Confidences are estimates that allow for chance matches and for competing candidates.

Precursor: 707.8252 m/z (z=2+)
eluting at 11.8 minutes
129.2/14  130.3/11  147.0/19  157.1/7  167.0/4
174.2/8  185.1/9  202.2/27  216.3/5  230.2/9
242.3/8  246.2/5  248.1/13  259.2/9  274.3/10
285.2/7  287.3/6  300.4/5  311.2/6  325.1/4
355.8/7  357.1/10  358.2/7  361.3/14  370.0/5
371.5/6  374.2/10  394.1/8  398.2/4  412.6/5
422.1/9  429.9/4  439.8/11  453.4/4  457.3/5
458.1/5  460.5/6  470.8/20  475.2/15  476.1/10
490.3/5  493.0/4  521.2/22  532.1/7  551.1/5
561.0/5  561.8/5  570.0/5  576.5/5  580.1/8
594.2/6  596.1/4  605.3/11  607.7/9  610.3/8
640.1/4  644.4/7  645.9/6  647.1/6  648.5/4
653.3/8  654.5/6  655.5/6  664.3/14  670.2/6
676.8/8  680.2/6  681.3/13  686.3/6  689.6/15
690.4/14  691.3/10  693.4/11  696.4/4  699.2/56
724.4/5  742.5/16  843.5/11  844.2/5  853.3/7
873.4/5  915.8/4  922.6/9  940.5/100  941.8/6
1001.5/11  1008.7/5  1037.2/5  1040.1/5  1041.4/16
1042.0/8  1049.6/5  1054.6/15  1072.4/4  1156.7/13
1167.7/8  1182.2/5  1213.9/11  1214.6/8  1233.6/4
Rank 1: SNGDTPTHEDLTK - very strong, 99%
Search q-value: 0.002
Organism: Homo sapiens
Observed mass: 1413.636 Da
Cleavage: one end was not made by the enzyme
Residues the ladder does not order: E9-D10
Annotation: 129.2 y1-H2O | 147.0 y1 | 174.2 a2 | 185.1 b2-NH3 | 202.2 b2 | 230.2 y2-H2O | 242.3 b3-NH3 | 248.1 y2 | 259.2 b3 | 357.1 b4-NH3 | 361.3 y3 | 374.2 b4 | 457.3 b5-H2O | 475.2 b5 | 521.2 y9(2+) | 605.3 y5 | 607.7 y11(2+) | 664.3 y12(2+) | 699.2 p-H2O(2+) | 724.4 y6-H2O | 742.5 y6 | 843.5 y7 | 922.6 y8-H2O or b9-NH3 | 940.5 y8 | 1041.4 y9 | 1054.6 b10 | 1156.7 y10 | 1167.7 b11

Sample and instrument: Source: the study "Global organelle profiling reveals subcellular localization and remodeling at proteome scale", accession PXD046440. The study covers Homo sapiens and Human coronavirus OC43. The sample: strain: HEK293; material: cells. Enzyme: trypsin. How were the spectra acquired? On Orbitrap Fusion Lumos, using HCD. Low-resolution MS/MS; allow 0.5 m/z on fragment masses.